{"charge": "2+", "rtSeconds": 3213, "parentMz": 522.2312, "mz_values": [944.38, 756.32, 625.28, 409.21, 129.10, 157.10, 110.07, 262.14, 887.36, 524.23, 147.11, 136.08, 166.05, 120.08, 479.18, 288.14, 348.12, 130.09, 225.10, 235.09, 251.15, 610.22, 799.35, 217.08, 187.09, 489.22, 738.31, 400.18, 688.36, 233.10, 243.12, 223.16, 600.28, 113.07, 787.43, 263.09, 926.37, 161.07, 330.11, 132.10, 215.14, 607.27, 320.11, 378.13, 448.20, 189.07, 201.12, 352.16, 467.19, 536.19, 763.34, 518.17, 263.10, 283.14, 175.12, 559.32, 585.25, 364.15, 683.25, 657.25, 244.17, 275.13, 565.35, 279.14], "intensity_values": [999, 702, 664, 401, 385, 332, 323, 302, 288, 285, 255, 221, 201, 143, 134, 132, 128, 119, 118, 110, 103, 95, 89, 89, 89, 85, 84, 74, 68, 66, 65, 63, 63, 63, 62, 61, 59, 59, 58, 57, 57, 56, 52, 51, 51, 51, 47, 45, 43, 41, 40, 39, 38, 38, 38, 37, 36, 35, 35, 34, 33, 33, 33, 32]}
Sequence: VGMMTDFDK
Assignment confidence: confident, 99%
Modified residues: none | Formula: C44H70N10O15S2 | Monoisotopic mass: 1042.4464 Da | Error: +1.4 ppm | Bonds covered: 8 of 8 | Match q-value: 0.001 | From protein: DNA-directed RNA polymerase subunit alpha (rpoA, A0A857DEH5) | Residues: 185-193 | Taxon: Dehalobacter restrictus | Neutral mass: 1042.448 Da | Residues the ladder does not order: none
Ion assignments: 120.08 immonium F, 129.10 a2, 130.09 y1-NH3, 147.11 y1, 157.10 b2, 161.07 GM-CO internal, 189.07 GM internal, 217.08 TD internal, 233.10 MT internal, 235.09 MM-CO internal, 262.14 y2, 263.09 MM internal, 263.10 DF internal, 288.14 b3, 320.11 GMM internal, 330.11 MTD-H2O internal, 348.12 MTD internal, 378.13 DFD internal, 409.21 y3, 479.18 TDFD internal, 524.23 y4, 607.27 y5-H2O, 625.28 y5, 738.31 y6-H2O, 756.32 y6, 887.36 y7, 926.37 y8-H2O, 944.38 y8

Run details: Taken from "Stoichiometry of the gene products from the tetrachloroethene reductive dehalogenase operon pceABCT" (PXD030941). The sample material stems from Dehalobacter restrictus. Cleavage enzyme: trypsin. These are HCD spectra acquired on Orbitrap Exploris 480.